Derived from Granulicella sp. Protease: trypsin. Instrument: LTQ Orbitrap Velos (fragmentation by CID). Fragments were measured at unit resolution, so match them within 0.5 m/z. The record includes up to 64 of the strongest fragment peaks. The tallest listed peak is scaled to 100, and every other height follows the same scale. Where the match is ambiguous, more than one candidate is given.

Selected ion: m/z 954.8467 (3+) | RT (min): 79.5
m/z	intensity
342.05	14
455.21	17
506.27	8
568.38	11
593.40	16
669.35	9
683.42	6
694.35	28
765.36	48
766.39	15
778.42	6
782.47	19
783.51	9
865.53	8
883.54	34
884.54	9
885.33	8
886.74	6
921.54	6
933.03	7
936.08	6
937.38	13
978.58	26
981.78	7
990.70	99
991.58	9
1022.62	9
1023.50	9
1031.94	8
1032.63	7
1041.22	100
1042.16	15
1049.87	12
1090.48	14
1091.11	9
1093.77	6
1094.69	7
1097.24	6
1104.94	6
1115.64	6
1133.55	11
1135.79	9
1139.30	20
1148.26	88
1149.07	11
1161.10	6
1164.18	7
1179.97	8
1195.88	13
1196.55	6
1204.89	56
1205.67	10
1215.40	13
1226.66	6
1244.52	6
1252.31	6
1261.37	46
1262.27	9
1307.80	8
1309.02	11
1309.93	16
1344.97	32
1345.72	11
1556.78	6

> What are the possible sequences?
DLLLLDVTPLTLSIETM(ox)GGVATGM(ox)ITR
Est. probability: 99%

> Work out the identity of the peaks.
455.21 [b4]; 568.38 [b5]; 593.40 [y5]; 669.35 [y13-H2O++]; 683.42 [b6]; 694.35 [y6]; 765.36 [y7]; 766.39 [y7 iso1]; 778.42 [y15++]; 782.47 [b7]; 783.51 [b7 iso1]; 865.53 [b8-H2O]; 883.54 [b8]; 884.54 [b8 iso1]; 921.54 [y9]; 933.03 [y18-H2O++]; 978.58 [y10]; 990.70 [y19++]; 1041.22 [y20++]; 1049.87 [b20++]; 1090.48 [y21++]; 1093.77 [b10]; 1135.79 [b22++]; 1139.30 [y22-H2O++]; 1148.26 [y22++]; 1164.18 [b23++]; 1204.89 [y23++]; 1226.66 [y12]; 1252.31 [y24-H2O++]; 1261.37 [y24++]; 1307.80 [b12]; 1344.97 [b26++]

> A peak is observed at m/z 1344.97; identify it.
Assignment for m/z 1344.97: b26++, i.e. the first 26 residues (DLLLLDVTPLTLSIETMGGVATGMIT), charge 2+.

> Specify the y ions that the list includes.
y5, y6, y7, y9, y10, y12, y15, y19, y20, y21, y22, y23 and y24.

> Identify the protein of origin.
Chaperone protein DnaK (dnaK, A0A4Q0T1G3, Granulicella sibirica), residues 382 to 408.